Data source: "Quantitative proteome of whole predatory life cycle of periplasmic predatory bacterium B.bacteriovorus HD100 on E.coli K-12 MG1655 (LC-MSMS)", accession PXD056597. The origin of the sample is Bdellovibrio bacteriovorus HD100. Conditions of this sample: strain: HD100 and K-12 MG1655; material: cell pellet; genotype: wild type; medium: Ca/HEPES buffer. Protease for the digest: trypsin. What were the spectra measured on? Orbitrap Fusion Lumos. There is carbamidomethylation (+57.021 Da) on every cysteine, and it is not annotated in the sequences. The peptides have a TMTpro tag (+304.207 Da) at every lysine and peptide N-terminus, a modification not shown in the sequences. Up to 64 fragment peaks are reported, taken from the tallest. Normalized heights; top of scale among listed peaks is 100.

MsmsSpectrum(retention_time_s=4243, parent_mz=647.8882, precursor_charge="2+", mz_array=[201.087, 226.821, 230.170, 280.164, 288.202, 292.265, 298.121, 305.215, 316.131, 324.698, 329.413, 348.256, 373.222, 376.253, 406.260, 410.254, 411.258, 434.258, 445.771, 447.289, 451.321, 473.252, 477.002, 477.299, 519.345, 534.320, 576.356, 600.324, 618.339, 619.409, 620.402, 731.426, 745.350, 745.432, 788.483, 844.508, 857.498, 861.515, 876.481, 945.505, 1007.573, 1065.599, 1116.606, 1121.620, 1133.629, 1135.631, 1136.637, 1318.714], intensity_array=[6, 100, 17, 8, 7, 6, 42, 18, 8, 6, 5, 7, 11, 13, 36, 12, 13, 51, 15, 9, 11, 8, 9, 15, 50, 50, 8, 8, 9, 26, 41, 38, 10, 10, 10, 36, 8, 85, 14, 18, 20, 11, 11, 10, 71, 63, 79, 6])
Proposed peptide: EPSLIYLR (90%)
Modifications: only the fixed ones
Error: +0.1 ppm
Explained intensity: 28%
Protein match: Putative membrane-bound mannosyltransferase (Bd1123, Q6MNV7)
Location: 475-482
Taxon: Bdellovibrio bacteriovorus
Residues the ladder does not order: P2-S3, L7-R8
Peak assignments: 288.202: y2, 861.515: y7, 434.258: b1, 618.339: b3, 731.426: b4, 844.508: b5, 1007.573: b6, 600.324: b3-H2O, 406.260: a1, 411.258: PSLI internal, 305.215: tag ion